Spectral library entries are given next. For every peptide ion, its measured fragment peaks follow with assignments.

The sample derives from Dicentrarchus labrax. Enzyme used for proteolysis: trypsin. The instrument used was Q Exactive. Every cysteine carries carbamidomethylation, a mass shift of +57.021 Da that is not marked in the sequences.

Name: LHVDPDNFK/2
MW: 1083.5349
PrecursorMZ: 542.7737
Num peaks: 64
84.045 5
84.081 14 immonium K-NH3
86.097 43 immonium L/I
87.056 5 immonium N
88.040 8 immonium D
102.055 8
110.072 41 immonium H
120.081 44 immonium F
129.102 21 y1-H2O
130.065 3
130.086 11 y1-NH3
138.066 4
143.118 14
147.113 16 y1
159.077 4
166.061 38
171.113 13
175.119 7
178.134 11
187.071 8
201.087 5
209.140 13 internal HV-CO
213.087 6 internal DP
217.097 4
223.155 27 a2
234.124 50 internal NF-CO
237.134 12 internal HV
244.093 3
251.150 100 b2
262.118 5 internal NF
294.181 8 y2
301.114 4
303.214 4
316.114 3
327.130 11 internal PDN
328.113 3 internal DPD
334.150 3
350.218 14 b3
352.161 13 internal HVD
391.197 5 y3-NH3
401.214 5
408.224 14 y3
418.241 6
442.158 4 internal DPDN
446.203 5
465.246 12 b4
472.250 6
474.198 6 internal PDNF
486.233 26 y8^2+
523.251 3 y4
533.267 3
572.387 3
585.336 4
603.274 4 y5-NH3
620.304 64 y5
634.332 3
671.455 4
678.282 4
705.351 3
714.379 4
735.330 10 y6
821.432 6
834.399 14 y7
914.455 3
Confidence: high

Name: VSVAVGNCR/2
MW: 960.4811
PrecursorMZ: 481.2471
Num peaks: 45
70.066 3
72.082 100 immonium V
84.045 1
84.082 3
86.097 12
87.056 1 immonium N
101.071 1
110.072 2
112.087 1 immonium R-NH3
129.102 3
136.076 2
141.102 2
143.118 11 internal VA-CO
147.113 1
158.093 1 y1-NH3
159.113 20 a2
169.097 6 b2-H2O
171.113 11 internal VA
175.119 5 y1
187.108 21 b2
223.144 2
225.160 1
241.154 1
258.145 7 internal SVA
268.166 24 b3-H2O
270.182 1 internal VAV
286.176 7 b3
303.145 3 y5^2+
318.123 3 y2-NH3
329.219 3 a4
335.150 1 y2
338.664 1 y6^2+
339.203 3 b4-H2O
346.183 2
357.213 8 b4
442.241 2
449.193 3 y3
472.161 2
489.187 2 y4-NH3
506.214 37 y4
555.324 2
605.282 26 y5
676.319 31 y6
775.388 6 y7
862.419 2 y8
Confidence: high